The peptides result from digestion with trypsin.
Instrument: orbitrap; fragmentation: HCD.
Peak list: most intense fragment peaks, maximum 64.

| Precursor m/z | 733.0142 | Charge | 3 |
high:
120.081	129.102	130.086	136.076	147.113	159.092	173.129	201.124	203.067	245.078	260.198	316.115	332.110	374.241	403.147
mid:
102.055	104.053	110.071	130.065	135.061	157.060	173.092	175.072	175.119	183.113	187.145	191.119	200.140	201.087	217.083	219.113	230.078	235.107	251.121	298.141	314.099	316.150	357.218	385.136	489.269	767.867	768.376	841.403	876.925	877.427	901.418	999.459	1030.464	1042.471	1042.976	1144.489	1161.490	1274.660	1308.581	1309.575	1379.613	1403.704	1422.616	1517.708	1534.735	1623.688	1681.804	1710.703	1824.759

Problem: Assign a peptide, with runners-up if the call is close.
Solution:
1. ISDEAFMENTRDWLDNLK, very high

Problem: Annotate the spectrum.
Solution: 102.055 (imm E) | 104.053 (imm M) | 120.081 (imm F) | 129.102 (y1-H2O) | 130.086 (y1-NH3) | 147.113 (y1) | 159.092 (imm W) | 173.092 (internal-EA-CO) | 173.129 (a2) | 175.072 (internal-SD-CO) | 183.113 (b2-H2O) | 191.119 (internal-AF-CO) | 201.087 (internal-EA) | 201.124 (b2) | 203.067 (internal-SD) | 217.083 (internal-DE-CO) | 219.113 (internal-AF) | 230.078 (internal-DN) | 245.078 (internal-DE) | 260.198 (y2) | 298.141 (b3-H2O) | 314.099 (internal-SDE-H2O) | 316.115 (internal-DEA) | 316.150 (b3) | 332.110 (internal-SDE) | 357.218 (y3-NH3) | 374.241 (y3) | 403.147 (internal-SDEA) | 489.269 (y4) | 767.867 (y12²⁺) | 768.376 (y12²⁺ M+1) | 841.403 (y13²⁺) | 876.925 (y14²⁺) | 877.427 (y14²⁺ M+1) | 1042.471 (y17²⁺) | 1042.976 (y17²⁺ M+1) | 1274.660 (y10) | 1403.704 (y11) | 1517.708 (y12-NH3) | 1534.735 (y12) | 1681.804 (y13)

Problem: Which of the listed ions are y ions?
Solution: y1, y2, y3, y4, y10, y11, y12, y13, y14 and y17.

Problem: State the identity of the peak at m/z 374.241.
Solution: The annotation at m/z 374.241 is y3, which stands for the last 3 residues (NLK), charge 1+.

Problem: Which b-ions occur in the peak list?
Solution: b2 and b3.

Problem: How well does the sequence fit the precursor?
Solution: Theory gives m/z 733.0125; the error is then +2.3 ppm.